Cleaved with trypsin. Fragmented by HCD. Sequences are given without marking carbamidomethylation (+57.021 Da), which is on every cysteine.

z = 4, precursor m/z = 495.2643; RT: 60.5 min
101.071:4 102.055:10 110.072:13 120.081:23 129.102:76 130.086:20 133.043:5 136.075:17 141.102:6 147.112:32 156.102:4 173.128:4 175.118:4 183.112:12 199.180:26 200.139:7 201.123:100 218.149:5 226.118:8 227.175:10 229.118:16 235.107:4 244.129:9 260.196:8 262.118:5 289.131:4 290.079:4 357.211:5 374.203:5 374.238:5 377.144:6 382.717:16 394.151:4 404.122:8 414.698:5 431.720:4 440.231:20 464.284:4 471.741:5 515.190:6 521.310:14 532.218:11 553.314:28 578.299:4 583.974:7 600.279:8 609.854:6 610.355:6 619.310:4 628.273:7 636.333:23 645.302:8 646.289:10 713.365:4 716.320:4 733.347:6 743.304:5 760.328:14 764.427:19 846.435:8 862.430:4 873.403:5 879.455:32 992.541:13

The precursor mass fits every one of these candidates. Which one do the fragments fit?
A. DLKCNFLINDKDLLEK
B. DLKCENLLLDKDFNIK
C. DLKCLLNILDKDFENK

B
b and y ions matched in the spectrum: 4 for A, 18 for B and 4 for C.

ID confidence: secure
Peak assignments:
y1 +K: 147.112
y2 +I: 260.196
y3 +N: 374.238
y4 +F: 521.310
y5 +D: 636.333
y6 +K: 764.427
y6^2+: 382.717
y7 +D: 879.455
y7^2+: 440.231
y8 +L: 992.541
y9^2+ +L: 553.314
y10^2+ +L: 609.854
y14^3+: 583.974
b2 +DL: 229.118
b3 +K: 357.211
b5 +CE: 646.289
b6 +N: 760.328
b7 +L: 873.403
y1-H2O: 129.102
y1-NH3: 130.086
y5-NH3: 619.310
y6-NH3^2+: 374.203
y7-NH3: 862.430
y7-NH3^2+: 431.720
b5-H2O: 628.273
b6-NH3: 743.304
a2: 201.123
int LL-CO: 199.180
int LL: 227.175
int DK: 244.129
int FN: 262.118
int KC: 289.131
int CE: 290.079
int DFN: 377.144
int CEN: 404.122
int KCEN: 532.218
Imm-E: 102.055
Imm-F: 120.081
Imm-C(cam): 133.043
y10^2+ isotope: 610.355